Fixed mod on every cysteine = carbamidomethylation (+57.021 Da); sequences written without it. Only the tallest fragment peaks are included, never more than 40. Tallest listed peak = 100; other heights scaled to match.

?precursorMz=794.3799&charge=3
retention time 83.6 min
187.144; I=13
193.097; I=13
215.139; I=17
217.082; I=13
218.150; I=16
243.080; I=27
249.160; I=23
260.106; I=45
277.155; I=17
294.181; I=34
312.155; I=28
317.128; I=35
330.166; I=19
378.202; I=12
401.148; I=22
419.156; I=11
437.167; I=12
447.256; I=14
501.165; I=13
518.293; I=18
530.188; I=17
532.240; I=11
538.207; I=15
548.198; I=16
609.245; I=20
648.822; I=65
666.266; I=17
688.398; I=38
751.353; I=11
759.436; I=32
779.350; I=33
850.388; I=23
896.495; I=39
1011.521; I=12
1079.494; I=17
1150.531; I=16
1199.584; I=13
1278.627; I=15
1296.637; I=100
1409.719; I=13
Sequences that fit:
- MQGYDTLYLPGMDHAGIATQAK	99%
PTMs: none
Chemical formula: C104H161N27O33S2
Monoisotopic mass: 2380.1192 Da
Mass error: -0.5 ppm
Intensity explained: 75%
Bond coverage: 12 of 21
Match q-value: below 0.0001
Organism: Staphylococcus aureus
Peak annotations:
187.144,TL-CO internal
215.139,TL internal
217.082,DT internal
218.150,y_2
243.080,b_2-NH3
249.160,LY-CO internal
260.106,b_2
277.155,LY internal
312.155,DTL-H2O internal
317.128,b_3
330.166,DTL internal
378.202,TLY internal
401.148,PGMD internal
437.167,GYDT internal
447.256,y_4
518.293,y_5
538.207,PGMDH internal
609.245,PGMDHA internal
648.822,y_13++
688.398,y_7
759.436,y_8
896.495,y_9
1011.521,y_10
1199.584,y_12
1278.627,y_13-H2O
1296.637,y_13
1409.719,y_14

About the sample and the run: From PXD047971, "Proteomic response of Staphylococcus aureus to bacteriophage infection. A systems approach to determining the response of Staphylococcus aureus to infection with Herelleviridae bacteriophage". In terms of species, the sample is from Staphylococcus aureus. Experimental condition: strain: SA191REV (sequence type 239); material: cells; medium: LB. Enzyme: trypsin. Instrument for these spectra: Q Exactive HF.